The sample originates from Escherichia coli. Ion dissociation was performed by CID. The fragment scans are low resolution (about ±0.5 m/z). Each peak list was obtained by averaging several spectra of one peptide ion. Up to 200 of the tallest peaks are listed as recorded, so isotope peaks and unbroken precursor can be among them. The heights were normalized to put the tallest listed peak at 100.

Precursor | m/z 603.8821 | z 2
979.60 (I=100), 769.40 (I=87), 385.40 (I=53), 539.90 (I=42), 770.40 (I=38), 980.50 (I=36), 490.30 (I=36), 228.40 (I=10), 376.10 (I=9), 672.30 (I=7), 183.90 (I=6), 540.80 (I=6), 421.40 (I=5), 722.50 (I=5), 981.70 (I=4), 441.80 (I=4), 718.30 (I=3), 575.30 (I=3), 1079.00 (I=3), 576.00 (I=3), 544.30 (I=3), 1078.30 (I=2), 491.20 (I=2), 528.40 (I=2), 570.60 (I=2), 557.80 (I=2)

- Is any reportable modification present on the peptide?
  No modification to report.

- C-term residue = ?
  The residue is arginine (R).

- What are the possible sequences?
  KVPLPVTPSLR
Confidence in the match: almost certain, 99%

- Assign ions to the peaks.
  672.30: y6 | 769.40: y7 | 385.40: y7^2 | 441.80: y8^2 | 979.60: y9 | 490.30: y9^2 | 539.90: y10^2 | 228.40: b2 | 376.10: y7-H2O^2 | 421.40: b4-NH3 | 718.30: b7-NH3 | 770.40: y7+i | 980.50: y9+i

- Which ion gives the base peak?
  For m/z 979.60, the assignment is y9: the last 9 residues (PLPVTPSLR), charge 1+.

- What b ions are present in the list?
  b2.

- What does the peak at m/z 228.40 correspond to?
  That peak, m/z 228.40, is b2: the first 2 residues (KV), charge 1+.